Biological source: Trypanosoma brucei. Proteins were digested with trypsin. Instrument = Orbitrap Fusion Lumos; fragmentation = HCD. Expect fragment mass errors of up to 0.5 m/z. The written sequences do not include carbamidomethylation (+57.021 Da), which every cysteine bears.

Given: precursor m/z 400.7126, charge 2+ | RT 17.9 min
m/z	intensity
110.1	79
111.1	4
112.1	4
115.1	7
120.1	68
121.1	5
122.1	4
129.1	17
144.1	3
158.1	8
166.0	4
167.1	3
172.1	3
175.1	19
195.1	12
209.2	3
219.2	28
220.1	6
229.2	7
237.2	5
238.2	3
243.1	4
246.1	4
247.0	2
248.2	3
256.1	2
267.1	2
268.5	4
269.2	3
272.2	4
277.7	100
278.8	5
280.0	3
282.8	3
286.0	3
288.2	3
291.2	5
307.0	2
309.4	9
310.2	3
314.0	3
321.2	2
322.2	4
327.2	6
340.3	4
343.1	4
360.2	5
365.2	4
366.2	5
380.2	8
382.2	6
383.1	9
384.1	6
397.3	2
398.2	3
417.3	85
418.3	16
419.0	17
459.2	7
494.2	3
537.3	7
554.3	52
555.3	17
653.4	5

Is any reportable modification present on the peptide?
Nope.

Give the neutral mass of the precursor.
799.411 Da = 2 × (m/z − 1.00728).

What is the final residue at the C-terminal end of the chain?
R, that is, arginine.

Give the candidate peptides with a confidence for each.
#1 FVHGNAR - firm

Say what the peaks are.
  277.7 y5++
  417.3 y4+
  110.1 Imm-H
  554.3 y5+
  219.2 a2+
  175.1 y1+
  555.3 b5+
  418.3 y4+ isotope
  158.1 y1-NH3+
  360.2 y3+
  653.4 y6+
  366.2 b3-H2O+

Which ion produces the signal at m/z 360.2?
The ion observed at m/z 360.2 is y3+. It represents the last 3 residues (NAR), charge 1+.